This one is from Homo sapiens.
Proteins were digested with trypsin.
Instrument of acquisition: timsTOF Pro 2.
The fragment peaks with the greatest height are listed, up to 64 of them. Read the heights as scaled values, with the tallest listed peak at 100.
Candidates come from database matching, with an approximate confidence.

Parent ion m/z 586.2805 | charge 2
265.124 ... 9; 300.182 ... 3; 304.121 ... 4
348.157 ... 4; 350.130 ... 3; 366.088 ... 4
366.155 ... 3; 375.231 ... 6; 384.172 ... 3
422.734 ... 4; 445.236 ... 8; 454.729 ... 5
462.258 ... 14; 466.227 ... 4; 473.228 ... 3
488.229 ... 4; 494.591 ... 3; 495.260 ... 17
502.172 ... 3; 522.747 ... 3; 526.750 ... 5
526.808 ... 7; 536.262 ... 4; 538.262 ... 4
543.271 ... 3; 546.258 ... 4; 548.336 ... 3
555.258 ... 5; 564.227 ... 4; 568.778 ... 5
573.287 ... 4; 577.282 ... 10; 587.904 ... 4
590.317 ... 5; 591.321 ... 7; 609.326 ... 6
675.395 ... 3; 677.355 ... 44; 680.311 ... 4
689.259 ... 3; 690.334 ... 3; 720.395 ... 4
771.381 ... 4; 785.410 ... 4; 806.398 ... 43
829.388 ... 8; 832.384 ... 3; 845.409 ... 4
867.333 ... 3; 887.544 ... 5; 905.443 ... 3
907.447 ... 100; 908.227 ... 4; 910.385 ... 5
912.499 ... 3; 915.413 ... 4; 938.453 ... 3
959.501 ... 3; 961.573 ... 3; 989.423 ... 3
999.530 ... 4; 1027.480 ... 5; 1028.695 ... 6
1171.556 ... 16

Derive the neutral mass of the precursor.
(m/z − 1.00728) × 2 = 1170.546 Da.

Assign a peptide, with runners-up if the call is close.
TYTESQSSLR
How sure: 0.99

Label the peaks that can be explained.
- 348.16: b_3-H2O
- 375.23: y_3
- 445.24: y_4-NH3
- 462.26: y_4
- 526.75: y_9-H2O++
- 564.23: b_5-H2O
- 573.29: y_5-NH3
- 577.28: parent-H2O++
- 590.32: y_5
- 677.36: y_6
- 806.40: y_7
- 867.33: b_8-NH3
- 907.45: y_8
- 1171.56: parent

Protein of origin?
PDZ and LIM domain protein 2 (PDLIM2, Q96JY6), residues 110 to 119.

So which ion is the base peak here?
That peak, m/z 907.447, is y_8: the last 8 residues (TESQSSLR), charge 1+.